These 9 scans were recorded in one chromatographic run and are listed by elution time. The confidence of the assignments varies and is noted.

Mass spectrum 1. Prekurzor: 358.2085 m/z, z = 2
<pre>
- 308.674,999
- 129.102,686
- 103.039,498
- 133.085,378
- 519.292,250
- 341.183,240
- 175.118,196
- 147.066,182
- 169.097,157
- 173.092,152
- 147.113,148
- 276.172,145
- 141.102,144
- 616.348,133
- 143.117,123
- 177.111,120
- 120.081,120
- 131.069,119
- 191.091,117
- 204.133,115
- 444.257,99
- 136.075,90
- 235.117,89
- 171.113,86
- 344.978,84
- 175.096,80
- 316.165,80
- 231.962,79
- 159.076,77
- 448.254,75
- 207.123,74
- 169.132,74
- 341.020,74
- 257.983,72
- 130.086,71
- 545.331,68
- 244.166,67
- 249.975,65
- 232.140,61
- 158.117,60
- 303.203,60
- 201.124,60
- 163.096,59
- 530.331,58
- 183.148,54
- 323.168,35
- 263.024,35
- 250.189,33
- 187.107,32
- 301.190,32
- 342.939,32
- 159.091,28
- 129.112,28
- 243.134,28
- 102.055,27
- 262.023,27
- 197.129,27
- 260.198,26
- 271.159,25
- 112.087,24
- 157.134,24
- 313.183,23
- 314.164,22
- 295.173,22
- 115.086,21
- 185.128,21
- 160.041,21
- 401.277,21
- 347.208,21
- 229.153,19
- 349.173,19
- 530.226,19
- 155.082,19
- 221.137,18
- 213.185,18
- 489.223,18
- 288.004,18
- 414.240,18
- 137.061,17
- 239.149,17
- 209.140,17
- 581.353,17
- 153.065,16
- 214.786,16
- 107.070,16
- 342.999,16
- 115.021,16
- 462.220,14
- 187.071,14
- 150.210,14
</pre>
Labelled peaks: none
Matches: no peptide assigned

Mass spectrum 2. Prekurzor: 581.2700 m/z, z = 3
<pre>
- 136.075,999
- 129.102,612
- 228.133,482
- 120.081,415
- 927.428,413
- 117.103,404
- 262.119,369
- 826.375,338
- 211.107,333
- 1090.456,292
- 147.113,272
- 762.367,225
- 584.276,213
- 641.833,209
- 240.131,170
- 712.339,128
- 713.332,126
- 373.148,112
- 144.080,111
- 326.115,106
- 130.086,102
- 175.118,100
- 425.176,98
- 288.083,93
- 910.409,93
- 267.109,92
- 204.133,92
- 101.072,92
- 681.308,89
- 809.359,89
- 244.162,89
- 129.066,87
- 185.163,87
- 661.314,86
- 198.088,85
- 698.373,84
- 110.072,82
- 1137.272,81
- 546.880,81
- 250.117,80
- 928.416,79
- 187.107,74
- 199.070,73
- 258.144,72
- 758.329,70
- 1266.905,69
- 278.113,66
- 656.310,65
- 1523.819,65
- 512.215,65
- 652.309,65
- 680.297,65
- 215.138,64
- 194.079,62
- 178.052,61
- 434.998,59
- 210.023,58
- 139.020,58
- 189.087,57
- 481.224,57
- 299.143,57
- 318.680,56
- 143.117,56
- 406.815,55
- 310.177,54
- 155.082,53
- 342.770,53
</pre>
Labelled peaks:
m/z 147.113: y1 +K
m/z 584.276: y5
m/z 712.339: y7 +GA
m/z 826.375: y8 +N
m/z 927.428: y9 +T
m/z 228.133: b2 +VQ
m/z 652.309: b5 +FNY
m/z 129.102: y1-H2O
m/z 130.086: y1-NH3
m/z 258.144: y2-H2O
m/z 809.359: y8-NH3
m/z 910.409: y9-NH3
m/z 211.107: b2-NH3
m/z 129.066: int. GA
m/z 250.117: int. NY-CO
m/z 262.119: int. FN
m/z 267.109: int. HE
m/z 278.113: int. NY
m/z 101.072: imm Q
m/z 110.072: imm H
m/z 120.081: imm F
m/z 136.075: imm Y
Matches:
#1 VQFNYYTNGAGNHEK | 99%
Order not fixed by the main ion series: V1-Q2, F3-Y5, G9-A10, G11-E14

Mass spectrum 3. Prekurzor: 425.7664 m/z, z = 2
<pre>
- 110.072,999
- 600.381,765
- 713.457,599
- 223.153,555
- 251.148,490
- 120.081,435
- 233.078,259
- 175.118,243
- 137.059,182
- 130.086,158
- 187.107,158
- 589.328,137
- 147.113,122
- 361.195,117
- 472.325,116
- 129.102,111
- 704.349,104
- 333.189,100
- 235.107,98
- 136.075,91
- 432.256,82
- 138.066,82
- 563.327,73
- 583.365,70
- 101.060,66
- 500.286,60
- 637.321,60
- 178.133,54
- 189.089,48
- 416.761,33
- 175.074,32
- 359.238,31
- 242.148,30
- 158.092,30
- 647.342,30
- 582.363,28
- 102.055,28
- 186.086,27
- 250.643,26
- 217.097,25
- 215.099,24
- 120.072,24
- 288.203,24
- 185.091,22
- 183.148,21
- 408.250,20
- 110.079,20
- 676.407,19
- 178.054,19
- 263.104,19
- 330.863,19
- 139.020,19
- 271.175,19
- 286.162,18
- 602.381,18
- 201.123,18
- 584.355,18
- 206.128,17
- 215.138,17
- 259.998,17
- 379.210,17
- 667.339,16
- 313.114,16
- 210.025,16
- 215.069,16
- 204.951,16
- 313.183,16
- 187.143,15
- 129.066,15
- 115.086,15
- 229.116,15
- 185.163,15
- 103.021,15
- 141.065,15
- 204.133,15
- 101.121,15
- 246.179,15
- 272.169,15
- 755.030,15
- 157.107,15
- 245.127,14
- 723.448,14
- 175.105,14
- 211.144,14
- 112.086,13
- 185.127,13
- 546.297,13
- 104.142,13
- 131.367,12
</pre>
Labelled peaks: none
Matches: no confident match

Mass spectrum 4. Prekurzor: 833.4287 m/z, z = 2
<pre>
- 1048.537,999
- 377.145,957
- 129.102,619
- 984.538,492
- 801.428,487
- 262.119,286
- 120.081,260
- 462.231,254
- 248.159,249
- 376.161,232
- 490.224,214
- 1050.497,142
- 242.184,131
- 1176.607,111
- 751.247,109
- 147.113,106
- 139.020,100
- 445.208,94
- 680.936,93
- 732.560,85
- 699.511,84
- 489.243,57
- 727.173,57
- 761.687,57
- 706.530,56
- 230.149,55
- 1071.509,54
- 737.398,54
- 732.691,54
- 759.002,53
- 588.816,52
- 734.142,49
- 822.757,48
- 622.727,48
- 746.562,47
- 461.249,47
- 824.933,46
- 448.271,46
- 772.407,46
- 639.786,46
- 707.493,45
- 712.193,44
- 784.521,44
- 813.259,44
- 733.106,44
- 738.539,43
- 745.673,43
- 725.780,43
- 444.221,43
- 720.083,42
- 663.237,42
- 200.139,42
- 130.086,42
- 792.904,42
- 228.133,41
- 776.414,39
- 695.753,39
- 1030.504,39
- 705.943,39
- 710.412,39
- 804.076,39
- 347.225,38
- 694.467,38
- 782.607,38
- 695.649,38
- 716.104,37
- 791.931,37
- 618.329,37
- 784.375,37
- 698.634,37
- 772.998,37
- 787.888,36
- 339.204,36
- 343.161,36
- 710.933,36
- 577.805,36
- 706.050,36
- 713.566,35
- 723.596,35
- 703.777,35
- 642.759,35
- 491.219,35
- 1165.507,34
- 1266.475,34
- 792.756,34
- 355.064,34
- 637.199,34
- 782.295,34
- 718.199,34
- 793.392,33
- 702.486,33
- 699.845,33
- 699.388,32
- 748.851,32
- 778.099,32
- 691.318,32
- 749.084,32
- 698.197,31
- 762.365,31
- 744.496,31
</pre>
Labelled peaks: none
Matches: unassigned

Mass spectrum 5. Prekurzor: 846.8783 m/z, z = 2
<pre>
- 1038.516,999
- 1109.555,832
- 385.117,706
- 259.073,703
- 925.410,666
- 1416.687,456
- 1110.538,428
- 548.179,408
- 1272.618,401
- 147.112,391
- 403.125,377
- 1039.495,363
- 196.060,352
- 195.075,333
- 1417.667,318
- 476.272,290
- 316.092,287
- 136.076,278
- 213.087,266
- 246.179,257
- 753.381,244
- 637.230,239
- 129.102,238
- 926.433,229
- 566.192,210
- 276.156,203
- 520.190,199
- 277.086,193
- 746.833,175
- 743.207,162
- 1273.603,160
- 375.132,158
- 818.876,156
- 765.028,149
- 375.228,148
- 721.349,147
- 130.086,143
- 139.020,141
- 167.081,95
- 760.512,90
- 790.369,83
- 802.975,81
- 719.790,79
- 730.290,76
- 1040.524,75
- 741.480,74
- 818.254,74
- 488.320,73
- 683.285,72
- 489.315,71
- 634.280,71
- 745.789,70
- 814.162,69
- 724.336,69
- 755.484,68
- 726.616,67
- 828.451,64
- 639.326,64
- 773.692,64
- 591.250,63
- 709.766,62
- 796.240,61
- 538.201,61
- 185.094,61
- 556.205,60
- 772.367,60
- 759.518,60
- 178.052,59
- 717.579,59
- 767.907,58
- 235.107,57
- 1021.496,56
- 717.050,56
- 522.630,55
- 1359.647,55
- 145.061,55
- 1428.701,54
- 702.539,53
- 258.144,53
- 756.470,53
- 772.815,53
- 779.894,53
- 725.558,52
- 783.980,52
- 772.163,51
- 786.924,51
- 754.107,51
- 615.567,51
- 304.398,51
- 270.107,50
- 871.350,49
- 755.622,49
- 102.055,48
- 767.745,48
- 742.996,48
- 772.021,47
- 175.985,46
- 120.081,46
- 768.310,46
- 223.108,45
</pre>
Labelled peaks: none
Matches: no peptide assigned

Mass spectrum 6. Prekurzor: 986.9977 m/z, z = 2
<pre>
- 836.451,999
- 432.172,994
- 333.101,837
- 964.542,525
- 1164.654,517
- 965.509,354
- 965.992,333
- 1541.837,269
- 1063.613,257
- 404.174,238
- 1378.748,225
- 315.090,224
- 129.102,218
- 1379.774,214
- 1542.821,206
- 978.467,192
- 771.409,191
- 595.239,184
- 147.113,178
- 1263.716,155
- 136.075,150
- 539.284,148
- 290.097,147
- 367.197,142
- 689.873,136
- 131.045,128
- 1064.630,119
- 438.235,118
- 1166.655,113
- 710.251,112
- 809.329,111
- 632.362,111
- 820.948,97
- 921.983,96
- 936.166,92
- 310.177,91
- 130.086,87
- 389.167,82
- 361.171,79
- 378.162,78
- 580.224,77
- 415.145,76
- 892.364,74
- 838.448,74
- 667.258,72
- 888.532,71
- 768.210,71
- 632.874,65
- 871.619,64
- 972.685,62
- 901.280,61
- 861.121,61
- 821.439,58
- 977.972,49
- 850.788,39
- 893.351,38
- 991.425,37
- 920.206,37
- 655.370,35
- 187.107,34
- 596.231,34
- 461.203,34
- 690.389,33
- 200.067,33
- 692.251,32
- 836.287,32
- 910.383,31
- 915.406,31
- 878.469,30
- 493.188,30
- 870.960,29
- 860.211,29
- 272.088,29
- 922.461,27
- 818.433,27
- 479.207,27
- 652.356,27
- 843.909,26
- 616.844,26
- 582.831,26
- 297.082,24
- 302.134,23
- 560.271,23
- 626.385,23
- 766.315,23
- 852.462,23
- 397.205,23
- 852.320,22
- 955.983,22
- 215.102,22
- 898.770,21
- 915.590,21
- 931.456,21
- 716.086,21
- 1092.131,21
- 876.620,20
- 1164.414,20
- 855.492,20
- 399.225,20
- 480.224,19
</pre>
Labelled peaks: none
Matches: none found

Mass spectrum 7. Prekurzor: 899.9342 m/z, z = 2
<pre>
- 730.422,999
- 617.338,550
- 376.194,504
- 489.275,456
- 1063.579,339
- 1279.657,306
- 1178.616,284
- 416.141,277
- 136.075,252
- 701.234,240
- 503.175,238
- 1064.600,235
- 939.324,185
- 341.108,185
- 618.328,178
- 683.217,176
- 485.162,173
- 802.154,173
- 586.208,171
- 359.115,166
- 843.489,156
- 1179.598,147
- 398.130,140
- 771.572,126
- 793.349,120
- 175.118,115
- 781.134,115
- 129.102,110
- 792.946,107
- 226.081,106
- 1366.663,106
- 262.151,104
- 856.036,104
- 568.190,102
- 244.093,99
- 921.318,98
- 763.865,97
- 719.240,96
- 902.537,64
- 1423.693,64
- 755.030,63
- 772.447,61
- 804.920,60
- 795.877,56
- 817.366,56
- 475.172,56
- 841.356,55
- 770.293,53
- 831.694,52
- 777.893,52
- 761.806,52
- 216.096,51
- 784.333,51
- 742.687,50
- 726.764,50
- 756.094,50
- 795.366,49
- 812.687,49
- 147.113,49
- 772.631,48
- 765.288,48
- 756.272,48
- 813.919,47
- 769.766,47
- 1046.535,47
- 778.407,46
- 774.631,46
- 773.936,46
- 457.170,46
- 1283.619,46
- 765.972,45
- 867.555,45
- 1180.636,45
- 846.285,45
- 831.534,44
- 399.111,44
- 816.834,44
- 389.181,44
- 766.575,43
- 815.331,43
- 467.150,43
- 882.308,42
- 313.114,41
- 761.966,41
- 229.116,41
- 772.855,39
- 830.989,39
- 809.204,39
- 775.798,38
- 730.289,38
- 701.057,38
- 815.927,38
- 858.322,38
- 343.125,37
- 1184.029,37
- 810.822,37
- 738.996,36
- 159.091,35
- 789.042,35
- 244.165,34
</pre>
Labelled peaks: none
Matches: unassigned

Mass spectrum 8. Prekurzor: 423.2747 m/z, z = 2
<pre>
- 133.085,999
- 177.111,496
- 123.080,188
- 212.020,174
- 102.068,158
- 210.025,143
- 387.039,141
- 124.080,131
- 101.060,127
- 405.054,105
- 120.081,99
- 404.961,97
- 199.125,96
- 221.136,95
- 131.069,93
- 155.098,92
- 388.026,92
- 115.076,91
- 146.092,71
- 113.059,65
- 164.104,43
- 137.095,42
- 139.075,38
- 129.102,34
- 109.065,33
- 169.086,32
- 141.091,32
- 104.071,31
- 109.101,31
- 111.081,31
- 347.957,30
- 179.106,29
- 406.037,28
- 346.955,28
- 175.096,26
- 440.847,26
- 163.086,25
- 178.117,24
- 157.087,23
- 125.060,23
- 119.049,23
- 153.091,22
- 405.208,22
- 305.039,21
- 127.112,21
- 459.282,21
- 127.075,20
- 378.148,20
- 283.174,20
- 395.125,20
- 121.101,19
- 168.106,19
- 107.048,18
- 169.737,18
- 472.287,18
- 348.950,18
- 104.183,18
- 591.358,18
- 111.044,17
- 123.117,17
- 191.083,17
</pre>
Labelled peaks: none
Matches: unassigned

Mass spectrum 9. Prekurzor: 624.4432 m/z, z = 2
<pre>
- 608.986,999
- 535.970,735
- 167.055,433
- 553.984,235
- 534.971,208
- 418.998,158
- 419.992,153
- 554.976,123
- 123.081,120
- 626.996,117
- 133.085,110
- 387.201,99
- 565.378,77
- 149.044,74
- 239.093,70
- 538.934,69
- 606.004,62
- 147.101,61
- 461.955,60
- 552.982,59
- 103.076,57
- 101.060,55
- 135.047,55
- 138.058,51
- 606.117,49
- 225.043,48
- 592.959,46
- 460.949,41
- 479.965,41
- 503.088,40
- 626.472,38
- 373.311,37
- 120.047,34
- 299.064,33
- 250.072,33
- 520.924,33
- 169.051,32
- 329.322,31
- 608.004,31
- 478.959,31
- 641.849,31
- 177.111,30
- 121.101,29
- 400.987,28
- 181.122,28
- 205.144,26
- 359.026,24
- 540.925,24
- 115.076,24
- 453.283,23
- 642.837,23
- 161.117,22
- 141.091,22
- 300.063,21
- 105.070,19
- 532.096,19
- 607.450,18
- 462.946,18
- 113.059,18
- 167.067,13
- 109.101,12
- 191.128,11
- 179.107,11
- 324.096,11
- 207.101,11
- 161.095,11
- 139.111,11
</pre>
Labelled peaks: none
Matches: unidentified

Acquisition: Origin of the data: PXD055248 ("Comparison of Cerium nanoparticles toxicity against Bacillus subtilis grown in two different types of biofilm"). organism=Bacillus subtilis. Sample conditions: strain: NCIB3610. For digestion, trypsin was used. Spectrometer: Q Exactive.